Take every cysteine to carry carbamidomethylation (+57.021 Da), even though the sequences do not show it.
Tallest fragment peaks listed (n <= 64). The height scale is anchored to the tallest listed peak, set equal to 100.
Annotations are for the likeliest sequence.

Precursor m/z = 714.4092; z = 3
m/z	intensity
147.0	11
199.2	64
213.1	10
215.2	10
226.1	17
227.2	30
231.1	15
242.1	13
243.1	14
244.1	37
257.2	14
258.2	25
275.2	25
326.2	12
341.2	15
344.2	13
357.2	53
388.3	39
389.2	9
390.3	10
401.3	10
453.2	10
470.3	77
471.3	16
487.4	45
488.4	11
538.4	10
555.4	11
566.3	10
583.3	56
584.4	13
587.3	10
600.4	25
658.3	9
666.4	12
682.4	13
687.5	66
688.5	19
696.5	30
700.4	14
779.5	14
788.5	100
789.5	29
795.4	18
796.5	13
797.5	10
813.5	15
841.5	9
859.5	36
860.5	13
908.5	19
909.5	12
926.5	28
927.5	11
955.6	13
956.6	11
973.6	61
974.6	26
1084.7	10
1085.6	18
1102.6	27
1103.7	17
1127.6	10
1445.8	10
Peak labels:
147.0 y_1
275.2 y_2
388.3 y_3
487.4 y_4
244.1 y_4(2+)
600.4 y_5
687.5 y_6
344.2 y_6(2+)
788.5 y_7
859.5 y_8
973.6 y_9
1102.6 y_10
1445.8 y_13
227.2 b_2
341.2 b_3
470.3 b_4
583.3 b_5
696.5 b_6
926.5 b_8
257.2 y_2-H2O
258.2 y_2-NH3
955.6 y_9-H2O
1084.7 y_10-H2O
1085.6 y_10-NH3
453.2 b_4-NH3
566.3 b_5-NH3
779.5 b_7-H2O
908.5 b_8-H2O
199.2 a_2
555.4 a_5
389.2 y_3+i
471.3 b_4+i
488.4 y_4+i
584.4 b_5+i
688.5 y_6+i
789.5 y_7+i
860.5 y_8+i
927.5 b_8+i
974.6 y_9+i
1103.7 y_10+i
Plausible peptides: {"IINEIITELENATSIVIQK": "99%"}
Bonds covered: 16 of 18
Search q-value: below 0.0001
Protein match: Response regulator receiver protein (Nmar_0465, A9A175)
Species: Nitrosopumilus maritimus
Observed mass: 2140.206 Da

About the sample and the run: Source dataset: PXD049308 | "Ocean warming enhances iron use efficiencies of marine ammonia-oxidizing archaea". Source species: Nitrosopumilus maritimus SCM1. Experimental condition: strain: SCM1; material: whole cells; medium: trace metal clean medium with 1 mM ammonia. The digestion used trypsin. For these measurements the instrument was Orbitrap Fusion. The fragment scans are low resolution (about ±0.5 m/z).